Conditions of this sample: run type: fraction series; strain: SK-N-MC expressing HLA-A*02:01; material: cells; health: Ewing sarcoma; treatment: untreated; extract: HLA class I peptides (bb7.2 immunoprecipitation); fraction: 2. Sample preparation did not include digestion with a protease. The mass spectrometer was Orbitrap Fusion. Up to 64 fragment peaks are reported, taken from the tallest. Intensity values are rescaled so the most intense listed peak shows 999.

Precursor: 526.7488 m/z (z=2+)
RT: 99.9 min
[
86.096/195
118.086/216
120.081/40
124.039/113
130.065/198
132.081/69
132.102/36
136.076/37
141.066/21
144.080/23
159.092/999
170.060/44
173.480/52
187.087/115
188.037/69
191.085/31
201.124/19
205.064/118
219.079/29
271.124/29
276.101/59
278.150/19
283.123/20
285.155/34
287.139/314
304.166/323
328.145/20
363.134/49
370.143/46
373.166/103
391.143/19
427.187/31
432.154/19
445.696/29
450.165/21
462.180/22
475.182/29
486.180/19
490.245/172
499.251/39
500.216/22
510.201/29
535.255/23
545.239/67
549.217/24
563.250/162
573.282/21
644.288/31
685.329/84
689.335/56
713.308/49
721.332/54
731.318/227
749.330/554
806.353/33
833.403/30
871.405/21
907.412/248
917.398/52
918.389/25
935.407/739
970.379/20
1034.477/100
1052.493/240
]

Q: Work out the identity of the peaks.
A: 159.092 -> imm(W) | 935.407 -> b8 | 749.330 -> b7 | 304.166 -> y2 | 907.412 -> a8 | 1052.493 -> p | 731.318 -> b7-H2O | 118.086 -> y1 | 86.096 -> imm(L/I) | 490.245 -> y3 | 563.250 -> b6 | 205.064 -> b2 | 373.166 -> internal-WW | 685.329 -> b7-CH4SO | 545.239 -> b6-H2O | 276.101 -> b3 | 721.332 -> a7 | 917.398 -> b8-H2O | 363.134 -> b4 | 499.251 -> b6-CH4SO | 191.085 -> internal-M[+15.9949]A-CO | 219.079 -> internal-M[+15.9949]A | 535.255 -> a6 | 141.066 -> b2-CH4SO | 573.282 -> internal-SIWW | 871.405 -> b8-CH4SO | 450.165 -> b5 | 432.154 -> b5-H2O | 201.124 -> internal-SI

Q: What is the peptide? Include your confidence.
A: GM[+15.9949]ASSIWWV
Confidence in the match: fairly confident
Alternatives: GM[+15.9949]ASSLWWV (doubtful)
Mass alone cannot separate the I and L versions.

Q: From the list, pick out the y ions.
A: y1, y2 and y3.